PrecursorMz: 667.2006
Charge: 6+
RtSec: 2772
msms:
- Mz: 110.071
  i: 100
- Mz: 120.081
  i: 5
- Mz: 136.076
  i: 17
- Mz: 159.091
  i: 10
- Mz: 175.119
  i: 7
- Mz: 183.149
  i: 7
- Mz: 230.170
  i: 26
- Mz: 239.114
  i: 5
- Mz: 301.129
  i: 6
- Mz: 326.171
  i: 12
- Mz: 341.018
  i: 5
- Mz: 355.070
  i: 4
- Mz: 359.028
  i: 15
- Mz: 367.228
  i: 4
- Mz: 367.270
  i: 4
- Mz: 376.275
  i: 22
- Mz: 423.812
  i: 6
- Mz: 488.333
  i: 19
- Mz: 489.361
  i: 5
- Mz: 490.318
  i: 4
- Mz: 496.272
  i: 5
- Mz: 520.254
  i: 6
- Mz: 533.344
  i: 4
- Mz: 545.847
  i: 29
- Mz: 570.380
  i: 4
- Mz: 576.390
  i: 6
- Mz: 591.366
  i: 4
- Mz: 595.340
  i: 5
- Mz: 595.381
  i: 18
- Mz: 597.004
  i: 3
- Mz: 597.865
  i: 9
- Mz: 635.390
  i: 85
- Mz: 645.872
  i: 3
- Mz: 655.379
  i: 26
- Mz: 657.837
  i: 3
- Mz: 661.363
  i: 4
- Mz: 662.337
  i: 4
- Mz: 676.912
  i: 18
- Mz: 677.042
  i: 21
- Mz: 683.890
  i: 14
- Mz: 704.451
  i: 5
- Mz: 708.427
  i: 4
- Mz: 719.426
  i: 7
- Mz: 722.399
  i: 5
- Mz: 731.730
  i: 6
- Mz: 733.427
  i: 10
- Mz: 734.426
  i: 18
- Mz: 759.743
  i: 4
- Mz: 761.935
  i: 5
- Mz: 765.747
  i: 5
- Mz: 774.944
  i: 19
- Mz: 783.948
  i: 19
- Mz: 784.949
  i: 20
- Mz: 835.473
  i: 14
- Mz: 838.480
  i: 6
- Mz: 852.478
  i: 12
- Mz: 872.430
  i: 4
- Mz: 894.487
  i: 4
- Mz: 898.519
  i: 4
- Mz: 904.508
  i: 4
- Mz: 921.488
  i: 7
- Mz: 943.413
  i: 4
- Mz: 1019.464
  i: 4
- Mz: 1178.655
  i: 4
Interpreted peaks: y1 = 376.28, y2^2+ = 367.27, y3^2+ = 423.81, y4^2+ = 488.33, y5^2+ = 545.85, y6^2+ = 595.38, y7^2+ = 676.91, y8^2+ = 734.43, y9^2+ = 784.95, y10^2+ = 835.47, y15^3+ = 765.75, b1 = 367.23, b2 = 496.27, b3 = 595.34, b4 = 708.43, b5^2+ = 533.34, b6^2+ = 597.87, b7^2+ = 655.38, b8^2+ = 683.89, b9^2+ = 733.43, b10^2+ = 783.95, b11^2+ = 852.48, b14^3+ = 677.04, b10-H2O^2+ = 774.94, int(TH) = 239.11, int(YH) = 301.13, int(PID) = 326.17, imm(H) = 110.07, imm(Y) = 136.08, intact tag = 230.17
ID: [TMT6plex]-HEVLK[TMT6plex]EN[Deamidated]GVTHPIDYHTTDYVDEIK[TMT6plex]K[TMT6plex]
Probability: 0.99
Theoretical neutral mass: 3997.1608 Da
Error: -0.2 ppm
Matched intensity: 66%
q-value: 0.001
Source protein: Synaptic vesicle membrane protein VAT-1 homolog (Vat1, Q62465)
Neutral mass: 3997.160 Da
Residues whose order the peaks leave open: P12-D14, Y15-H16

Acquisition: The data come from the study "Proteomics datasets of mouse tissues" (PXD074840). Material from Mus musculus was analysed. Conditions of this sample: strain: C57BL/6N; sex: male and female mixed in TMT set. Digested with trypsin. The mass spectrometer used was Orbitrap Exploris 240, with HCD as the fragmentation method.